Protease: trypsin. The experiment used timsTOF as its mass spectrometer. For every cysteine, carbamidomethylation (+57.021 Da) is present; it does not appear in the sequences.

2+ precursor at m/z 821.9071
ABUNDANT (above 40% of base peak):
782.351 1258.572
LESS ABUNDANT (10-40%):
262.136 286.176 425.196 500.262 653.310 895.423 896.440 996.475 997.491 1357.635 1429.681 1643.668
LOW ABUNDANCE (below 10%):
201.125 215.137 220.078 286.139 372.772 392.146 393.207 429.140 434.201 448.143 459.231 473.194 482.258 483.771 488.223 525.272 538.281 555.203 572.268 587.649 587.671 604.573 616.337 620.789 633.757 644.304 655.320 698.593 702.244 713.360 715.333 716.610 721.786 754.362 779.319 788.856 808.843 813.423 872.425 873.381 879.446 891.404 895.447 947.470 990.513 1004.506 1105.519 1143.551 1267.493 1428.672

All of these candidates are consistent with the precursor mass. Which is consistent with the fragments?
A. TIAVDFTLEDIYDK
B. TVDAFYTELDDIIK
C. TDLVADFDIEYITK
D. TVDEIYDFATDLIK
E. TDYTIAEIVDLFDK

Option A, TIAVDFTLEDIYDK.

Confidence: 99%
Peak labels: 215.137 b2; 262.136 y2; 286.139 internal AVD; 286.176 b3; 425.196 y3; 482.258 b5-H2O; 500.262 b5; 538.281 y4; 572.268 y9^2; 620.789 y10-H2O^2; 653.310 y5; 782.351 y6; 895.447 y7; 990.513 b9; 996.475 y8; 1105.519 b10; 1143.551 y9; 1258.572 y10; 1357.635 y11; 1428.672 y12